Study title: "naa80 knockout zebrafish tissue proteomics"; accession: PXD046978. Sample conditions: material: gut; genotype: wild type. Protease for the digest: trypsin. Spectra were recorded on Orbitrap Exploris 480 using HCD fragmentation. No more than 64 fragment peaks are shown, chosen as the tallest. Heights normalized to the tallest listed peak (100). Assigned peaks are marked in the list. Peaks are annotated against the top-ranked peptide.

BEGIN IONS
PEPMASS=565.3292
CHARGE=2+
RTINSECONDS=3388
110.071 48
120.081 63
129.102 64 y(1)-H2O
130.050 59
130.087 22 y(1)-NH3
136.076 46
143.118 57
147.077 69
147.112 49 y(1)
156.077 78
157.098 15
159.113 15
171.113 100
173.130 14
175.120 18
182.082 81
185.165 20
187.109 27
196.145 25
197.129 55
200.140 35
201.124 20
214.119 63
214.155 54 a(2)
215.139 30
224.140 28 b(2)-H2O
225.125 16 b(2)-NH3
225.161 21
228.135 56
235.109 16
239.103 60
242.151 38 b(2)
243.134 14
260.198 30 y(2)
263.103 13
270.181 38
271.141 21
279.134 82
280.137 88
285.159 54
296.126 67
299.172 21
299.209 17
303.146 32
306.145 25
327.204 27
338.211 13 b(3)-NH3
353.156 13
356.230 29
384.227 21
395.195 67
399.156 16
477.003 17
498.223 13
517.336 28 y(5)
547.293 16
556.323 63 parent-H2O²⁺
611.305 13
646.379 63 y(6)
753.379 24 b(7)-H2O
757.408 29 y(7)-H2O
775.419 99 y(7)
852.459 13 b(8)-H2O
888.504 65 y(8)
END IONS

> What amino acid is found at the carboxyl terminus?
Lysine (K).

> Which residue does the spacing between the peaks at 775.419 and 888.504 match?
The gap amounts to 113.085; the matching residue is leucine or isoleucine (L/I) at residue mass 113.084.

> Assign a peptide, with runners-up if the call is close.
QLIEEGTVIK - confident, 99%

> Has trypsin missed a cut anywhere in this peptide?
Missed sites: 0.